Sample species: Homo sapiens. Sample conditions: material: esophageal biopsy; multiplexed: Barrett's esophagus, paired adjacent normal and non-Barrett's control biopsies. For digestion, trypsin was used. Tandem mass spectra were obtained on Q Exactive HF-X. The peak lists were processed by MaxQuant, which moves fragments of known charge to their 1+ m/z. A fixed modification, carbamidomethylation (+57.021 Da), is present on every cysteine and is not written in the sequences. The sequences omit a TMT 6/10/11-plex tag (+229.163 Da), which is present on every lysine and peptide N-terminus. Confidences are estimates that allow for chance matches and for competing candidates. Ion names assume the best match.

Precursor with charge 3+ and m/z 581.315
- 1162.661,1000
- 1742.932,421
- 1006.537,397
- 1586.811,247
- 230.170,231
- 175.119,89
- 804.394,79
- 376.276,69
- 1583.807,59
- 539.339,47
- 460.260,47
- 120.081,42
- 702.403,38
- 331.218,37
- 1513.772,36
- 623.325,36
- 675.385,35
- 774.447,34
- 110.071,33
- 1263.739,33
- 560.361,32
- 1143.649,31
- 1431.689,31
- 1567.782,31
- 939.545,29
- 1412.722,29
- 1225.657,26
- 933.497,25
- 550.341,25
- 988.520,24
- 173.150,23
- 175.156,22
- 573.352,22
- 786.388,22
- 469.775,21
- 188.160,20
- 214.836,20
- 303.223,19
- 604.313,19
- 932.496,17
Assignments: imm F (120.081) | y(1)+ (175.119) | cleaved tag (230.170) | a(1)+ (303.223) | b(1)+ (331.218) | y(5)++ (469.775) | b(4)+ (604.313) | y(3)-NH3+ (675.385) | y(4)-NH3+ (774.447) | b(6)-H2O+ (786.388) | b(6)+ (804.394) | y(8)+ (1225.657)
Putative peptide: TGESAEFVCKR - very likely, 90%
Modifications: only the fixed ones
Matched intensity: 19%
Backbone bonds with an ion: 5 of 10
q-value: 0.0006
Protein match: Complement factor H-related protein 1 (CFHR1, Q03591)
Taxon: Homo sapiens
Order taken from the database: G2-E3, A5-E6, F7-K10